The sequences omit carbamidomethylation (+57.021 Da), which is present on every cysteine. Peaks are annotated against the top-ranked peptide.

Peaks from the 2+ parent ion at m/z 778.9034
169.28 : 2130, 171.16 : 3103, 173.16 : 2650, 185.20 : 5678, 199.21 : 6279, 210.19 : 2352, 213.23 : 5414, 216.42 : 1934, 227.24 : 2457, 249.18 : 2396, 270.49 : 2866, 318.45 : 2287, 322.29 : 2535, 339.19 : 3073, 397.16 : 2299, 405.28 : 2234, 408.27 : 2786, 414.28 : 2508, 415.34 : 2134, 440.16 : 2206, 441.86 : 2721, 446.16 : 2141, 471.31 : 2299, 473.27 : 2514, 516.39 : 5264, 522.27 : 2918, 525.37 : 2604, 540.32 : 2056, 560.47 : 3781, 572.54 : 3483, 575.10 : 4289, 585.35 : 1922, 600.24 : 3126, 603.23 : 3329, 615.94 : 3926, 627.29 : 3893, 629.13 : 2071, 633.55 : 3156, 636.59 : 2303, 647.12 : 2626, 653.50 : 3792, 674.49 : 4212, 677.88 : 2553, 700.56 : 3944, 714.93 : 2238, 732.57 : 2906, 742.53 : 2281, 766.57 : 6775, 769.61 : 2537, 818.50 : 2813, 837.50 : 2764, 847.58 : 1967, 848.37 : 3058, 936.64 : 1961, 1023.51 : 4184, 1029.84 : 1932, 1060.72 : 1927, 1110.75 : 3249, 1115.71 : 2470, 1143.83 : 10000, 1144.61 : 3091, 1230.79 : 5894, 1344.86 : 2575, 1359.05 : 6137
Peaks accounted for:
  171.16 a2
  199.21 b2
  318.45 a3
  408.27 y3
  516.39 b5-H2O
  653.50 y6
  766.57 y7
  837.50 y8
  936.64 y9
  1023.51 y10
  1060.72 b11-H2O
  1110.75 y11
  1359.05 y13
Putative IDs:
- VVFTSSVALSSATCK (0.99)
Mods: only the fixed ones
Monoisotopic mass: 1555.7916 Da
Mass error: +0.4 ppm
Cleavages seen: 8 of 14
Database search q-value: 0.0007

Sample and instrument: Enzymatic digestion was performed using trypsin. Fragmentation was carried out by HCD. The fragment scans are low resolution (about ±0.5 m/z).